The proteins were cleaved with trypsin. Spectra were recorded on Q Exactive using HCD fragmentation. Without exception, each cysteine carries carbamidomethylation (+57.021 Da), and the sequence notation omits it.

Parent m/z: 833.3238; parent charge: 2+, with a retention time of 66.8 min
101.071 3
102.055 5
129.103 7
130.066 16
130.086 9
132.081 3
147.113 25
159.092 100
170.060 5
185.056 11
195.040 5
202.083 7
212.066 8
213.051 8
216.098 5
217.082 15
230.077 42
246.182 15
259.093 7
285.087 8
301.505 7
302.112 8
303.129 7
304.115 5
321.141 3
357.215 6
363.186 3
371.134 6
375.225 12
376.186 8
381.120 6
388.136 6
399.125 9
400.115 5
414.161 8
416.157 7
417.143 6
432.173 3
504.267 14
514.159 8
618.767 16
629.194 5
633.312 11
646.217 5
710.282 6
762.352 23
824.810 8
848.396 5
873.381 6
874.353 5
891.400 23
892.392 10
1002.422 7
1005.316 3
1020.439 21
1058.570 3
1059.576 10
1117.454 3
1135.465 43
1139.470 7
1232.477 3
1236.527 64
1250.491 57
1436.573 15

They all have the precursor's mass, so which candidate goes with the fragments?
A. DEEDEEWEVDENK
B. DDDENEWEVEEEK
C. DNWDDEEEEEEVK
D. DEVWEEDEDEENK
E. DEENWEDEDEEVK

C, sequence DNWDDEEEEEEVK. b and y ions that find a matching peak: 1 for A, 3 for B, 14 for C, 1 for D and 4 for E.

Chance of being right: 99%
Marked peaks: immonium E (102.055) | y1-H2O (129.103) | y1-NH3 (130.086) | y1 (147.113) | immonium W (159.092) | a2 (202.083) | b2-H2O (212.066) | b2-NH3 (213.051) | b2 (230.077) | y2 (246.182) | internal EE (259.093) | internal WD (302.112) | y3-H2O (357.215) | y3 (375.225) | internal EEE (388.136) | b3 (416.157) | internal WDD (417.143) | y4 (504.267) | b4-NH3 (514.159) | y5 (633.312) | b5 (646.217) | y11-NH3++ (710.282) | y6 (762.352) | prec-NH3++ (824.810) | y7-H2O (873.381) | y7 (891.400) | y8-H2O (1002.422) | y8 (1020.439) | y9-H2O (1117.454) | y9 (1135.465) | y10-H2O (1232.477) | y10 (1250.491) | y11 (1436.573)